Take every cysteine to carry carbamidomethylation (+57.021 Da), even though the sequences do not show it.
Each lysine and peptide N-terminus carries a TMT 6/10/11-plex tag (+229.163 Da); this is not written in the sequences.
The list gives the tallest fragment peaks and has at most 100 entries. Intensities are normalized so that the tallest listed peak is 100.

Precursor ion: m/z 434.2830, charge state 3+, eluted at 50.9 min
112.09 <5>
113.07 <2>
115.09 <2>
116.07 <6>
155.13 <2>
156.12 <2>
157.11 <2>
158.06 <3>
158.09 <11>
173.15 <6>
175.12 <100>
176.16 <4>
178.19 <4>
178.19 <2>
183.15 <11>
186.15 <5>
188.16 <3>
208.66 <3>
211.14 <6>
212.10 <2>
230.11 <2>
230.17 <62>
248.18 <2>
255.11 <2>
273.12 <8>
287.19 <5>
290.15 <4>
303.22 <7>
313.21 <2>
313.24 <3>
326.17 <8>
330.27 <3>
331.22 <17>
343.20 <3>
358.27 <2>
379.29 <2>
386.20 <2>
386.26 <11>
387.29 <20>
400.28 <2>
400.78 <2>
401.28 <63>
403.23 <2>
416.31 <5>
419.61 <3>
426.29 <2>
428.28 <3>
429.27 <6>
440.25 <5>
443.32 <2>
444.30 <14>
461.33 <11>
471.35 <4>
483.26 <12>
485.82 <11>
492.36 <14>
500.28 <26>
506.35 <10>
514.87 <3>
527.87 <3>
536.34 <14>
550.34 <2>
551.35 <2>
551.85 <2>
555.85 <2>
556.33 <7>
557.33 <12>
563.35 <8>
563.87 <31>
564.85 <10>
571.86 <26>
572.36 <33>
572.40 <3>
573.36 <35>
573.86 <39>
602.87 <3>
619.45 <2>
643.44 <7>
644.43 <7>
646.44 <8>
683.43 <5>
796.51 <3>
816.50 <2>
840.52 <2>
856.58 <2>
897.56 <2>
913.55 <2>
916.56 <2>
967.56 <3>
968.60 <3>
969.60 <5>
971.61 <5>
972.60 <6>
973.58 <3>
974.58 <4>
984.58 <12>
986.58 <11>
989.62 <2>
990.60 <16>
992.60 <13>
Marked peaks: {"y1": 175.12, "y3": 403.23, "y4": 500.28, "y5++": 429.27, "y6++": 485.82, "b1": 331.22, "b2": 444.30, "b3++": 401.28, "b6++": 563.87, "y1-H2O": 157.11, "y1-NH3": 158.09, "y3-NH3": 386.20, "y4-NH3": 483.26, "y5-NH3": 840.52, "b2-H2O": 426.29, "a1": 303.22, "a2": 416.31, "p-H2O+++": 428.28, "PEV internal": 326.17, "KPEV internal": 683.43, "immonium R-NH3": 112.09, "intact tag": 230.17}
Proposed sequence: TLKPEVR, probability 0.95
Formula: C53[13C]8H107N13[15N]2O15 | Theoretical neutral mass: 1299.8280 Da | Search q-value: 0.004 | Protein match: E3 SUMO-protein ligase PIAS4 (PIAS4, Q8N2W9) | Organism: Homo sapiens | Measured neutral mass: 1299.827 Da

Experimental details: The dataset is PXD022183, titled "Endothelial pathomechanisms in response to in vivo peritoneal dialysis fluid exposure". The origin of the sample is Homo sapiens. Cleavage enzyme: trypsin. Acquired on Q Exactive with HCD.